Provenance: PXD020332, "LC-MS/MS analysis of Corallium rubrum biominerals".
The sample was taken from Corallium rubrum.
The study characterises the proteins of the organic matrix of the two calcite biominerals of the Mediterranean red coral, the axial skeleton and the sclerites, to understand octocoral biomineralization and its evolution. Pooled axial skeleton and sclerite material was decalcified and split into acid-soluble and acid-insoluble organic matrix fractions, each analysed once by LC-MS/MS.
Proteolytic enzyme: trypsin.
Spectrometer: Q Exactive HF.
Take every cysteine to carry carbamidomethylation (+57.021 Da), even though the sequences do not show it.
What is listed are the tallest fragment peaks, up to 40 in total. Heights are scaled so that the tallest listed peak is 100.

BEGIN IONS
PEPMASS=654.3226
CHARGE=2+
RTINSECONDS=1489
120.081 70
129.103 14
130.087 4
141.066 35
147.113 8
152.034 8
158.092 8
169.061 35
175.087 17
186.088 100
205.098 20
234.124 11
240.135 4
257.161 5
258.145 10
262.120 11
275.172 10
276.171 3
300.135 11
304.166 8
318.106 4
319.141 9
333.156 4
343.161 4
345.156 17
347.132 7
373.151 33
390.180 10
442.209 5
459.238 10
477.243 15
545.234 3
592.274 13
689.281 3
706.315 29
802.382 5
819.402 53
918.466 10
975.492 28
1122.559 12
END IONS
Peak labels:
147.11: y(1) +K
275.17: y(2) +Q
477.24: y(3) +W(ox)
592.27: y(4) +D
706.32: y(5) +N
819.40: y(6) +L
918.47: y(7) +V
975.49: y(8) +G
1122.56: y(9) +F
186.09: b(2) +AN
333.16: b(3) +F
390.18: b(4) +G
129.10: y(1)-H2O
130.09: y(1)-NH3
257.16: y(2)-H2O
258.15: y(2)-NH3
459.24: y(3)-H2O
802.38: y(6)-NH3
169.06: b(2)-NH3
373.15: b(4)-NH3
158.09: a(2)
205.10: FG internal
234.12: NF-CO internal
262.12: NF internal
304.17: FGV internal
318.11: DW(ox) internal
319.14: NFG internal
343.16: LND internal
545.23: LNDW(ox) internal
120.08: imm. F
Interpretation: ANFGVLNDW(ox)QK
Confidence in the match: strong, 90%
Alternatives: n/a
Molecular formula: C59H86N16O18
Theoretical neutral mass: 1306.6306 Da
Mass error: +0.0 ppm
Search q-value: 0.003
Protein match: Scleritin (I1VRM5)
Residues: 78-88
Neutral mass: 1306.631 Da
Order taken from the database: A1-N2